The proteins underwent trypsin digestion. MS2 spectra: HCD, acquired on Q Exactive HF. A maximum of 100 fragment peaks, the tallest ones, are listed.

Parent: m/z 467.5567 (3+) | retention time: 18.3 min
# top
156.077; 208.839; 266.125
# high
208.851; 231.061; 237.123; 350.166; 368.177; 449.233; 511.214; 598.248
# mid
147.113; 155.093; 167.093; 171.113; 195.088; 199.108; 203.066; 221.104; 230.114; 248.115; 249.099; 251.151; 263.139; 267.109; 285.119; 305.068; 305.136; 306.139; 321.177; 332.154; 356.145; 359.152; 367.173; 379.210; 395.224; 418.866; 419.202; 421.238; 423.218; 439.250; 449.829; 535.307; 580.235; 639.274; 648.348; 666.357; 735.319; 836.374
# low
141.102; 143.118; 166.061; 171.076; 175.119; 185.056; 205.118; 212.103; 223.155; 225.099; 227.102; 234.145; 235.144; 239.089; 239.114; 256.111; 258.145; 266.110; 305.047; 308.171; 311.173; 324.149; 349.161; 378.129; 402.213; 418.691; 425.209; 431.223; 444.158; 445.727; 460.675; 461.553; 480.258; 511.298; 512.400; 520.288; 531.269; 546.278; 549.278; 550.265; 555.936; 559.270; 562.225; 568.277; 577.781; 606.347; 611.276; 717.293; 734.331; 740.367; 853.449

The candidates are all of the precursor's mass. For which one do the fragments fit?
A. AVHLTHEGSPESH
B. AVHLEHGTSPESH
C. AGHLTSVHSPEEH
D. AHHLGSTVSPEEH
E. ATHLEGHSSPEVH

AGHLTSVHSPEEH, labeled C. b and y ions with a match: 4 for A, 4 for B, 12 for C, 8 for D and 2 for E.

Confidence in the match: 0.99
Fragment assignments:
ion	m/z
y1	156.077
b3-H2O	248.115
y4²⁺	256.111
b3	266.125
y2-H2O	267.109
y2	285.119
internal GHL	308.171
internal PEE	356.145
y6-H2O²⁺	359.152
b4	379.210
b8²⁺	402.213
b9²⁺	445.727
p-H2O³⁺	461.553
b5	480.258
y4	511.214
b6-H2O	549.278
y10-H2O²⁺	559.270
y10²⁺	568.277
y5-H2O	580.235
y5	598.248
b7-H2O	648.348
b7	666.357
y6-H2O	717.293